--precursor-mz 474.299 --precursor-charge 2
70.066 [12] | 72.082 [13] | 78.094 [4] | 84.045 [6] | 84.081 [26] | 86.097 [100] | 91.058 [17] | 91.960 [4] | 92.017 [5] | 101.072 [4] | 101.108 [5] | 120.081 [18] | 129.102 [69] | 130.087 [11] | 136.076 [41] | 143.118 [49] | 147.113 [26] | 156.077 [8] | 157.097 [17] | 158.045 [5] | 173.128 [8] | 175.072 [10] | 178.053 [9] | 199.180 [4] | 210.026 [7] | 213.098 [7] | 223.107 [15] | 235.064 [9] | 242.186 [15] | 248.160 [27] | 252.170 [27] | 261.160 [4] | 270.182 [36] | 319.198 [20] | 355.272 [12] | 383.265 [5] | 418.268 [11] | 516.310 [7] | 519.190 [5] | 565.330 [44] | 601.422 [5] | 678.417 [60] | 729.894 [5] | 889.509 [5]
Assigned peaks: [(147.113, "y1"), (248.160, "y2"), (319.198, "y3"), (418.268, "y4"), (565.330, "y5"), (678.417, "y6"), (157.097, "b1"), (270.182, "b2"), (383.265, "b3"), (130.087, "y1-NH3"), (252.170, "b2-H2O"), (129.102, "a1"), (242.186, "a2"), (355.272, "a3"), (261.160, "int LF"), (72.082, "Imm-V"), (84.081, "Imm-K-NH3"), (86.097, "Imm-L/I"), (101.108, "Imm-K"), (120.081, "Imm-F")]
Assignment: (fo)-KILFVATK
Confidence: 0.80
Other contenders: K(fo)ILFVATK - 0.10
The peaks do not settle the modification site.
Protein match: Small ribosomal subunit protein uS2 (rpsB, A5FJG9); Location: 67-74; Taxon: Flavobacterium johnsoniae

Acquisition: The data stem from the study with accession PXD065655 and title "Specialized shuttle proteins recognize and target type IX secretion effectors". Sample origin: Flavobacterium johnsoniae. Sample conditions: strain: CJ1827 (streptomycin-resistant derivative of ATCC 17061); material: cell lysate; medium: Casitone Yeast Extract (CYE); extract: anti-GFP co-immunoprecipitation after DSSO cross-linking. The digestion used trypsin. Measured on Q Exactive Plus. Peaks come from MaxQuant's processed lists, in which most multiply charged fragments are given as 1+.